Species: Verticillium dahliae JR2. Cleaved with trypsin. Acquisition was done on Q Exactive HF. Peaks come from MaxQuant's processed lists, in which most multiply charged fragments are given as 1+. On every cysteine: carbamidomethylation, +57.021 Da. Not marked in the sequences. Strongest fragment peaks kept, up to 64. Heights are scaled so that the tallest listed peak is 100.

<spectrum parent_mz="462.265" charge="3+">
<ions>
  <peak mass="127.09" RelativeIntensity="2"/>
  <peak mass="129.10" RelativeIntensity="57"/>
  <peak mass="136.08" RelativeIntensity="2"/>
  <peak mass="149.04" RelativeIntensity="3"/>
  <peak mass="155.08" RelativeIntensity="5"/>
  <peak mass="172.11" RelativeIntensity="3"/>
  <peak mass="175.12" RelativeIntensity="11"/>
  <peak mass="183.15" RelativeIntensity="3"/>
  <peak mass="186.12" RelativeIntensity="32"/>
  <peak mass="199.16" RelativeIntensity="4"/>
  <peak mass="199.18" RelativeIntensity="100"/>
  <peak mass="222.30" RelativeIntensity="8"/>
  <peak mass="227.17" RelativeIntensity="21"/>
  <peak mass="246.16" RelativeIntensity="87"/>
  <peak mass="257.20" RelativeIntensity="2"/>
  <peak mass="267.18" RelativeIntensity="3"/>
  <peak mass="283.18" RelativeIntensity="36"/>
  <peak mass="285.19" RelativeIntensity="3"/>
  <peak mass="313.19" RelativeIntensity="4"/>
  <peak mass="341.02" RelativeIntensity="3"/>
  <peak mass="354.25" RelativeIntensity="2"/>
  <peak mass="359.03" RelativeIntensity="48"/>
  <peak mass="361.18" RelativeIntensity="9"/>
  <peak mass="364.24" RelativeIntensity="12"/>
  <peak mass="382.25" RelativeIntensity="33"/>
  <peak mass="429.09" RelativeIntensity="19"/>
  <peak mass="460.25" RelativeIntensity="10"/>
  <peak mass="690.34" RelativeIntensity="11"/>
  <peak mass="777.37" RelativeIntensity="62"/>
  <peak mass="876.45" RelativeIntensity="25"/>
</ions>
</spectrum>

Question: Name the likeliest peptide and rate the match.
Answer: IIPGKVSTEVDAR
How sure: high

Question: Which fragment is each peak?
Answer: 127.09 int PG-CO; 155.08 int PG; 175.12 y1; 186.12 int GK; 199.18 a2; 227.17 b2; 246.16 y2; 283.18 int PGK; 285.19 int GKV; 361.18 y3; 382.25 int PGKV; 460.25 y4; 690.34 y6; 777.37 y7; 876.45 y8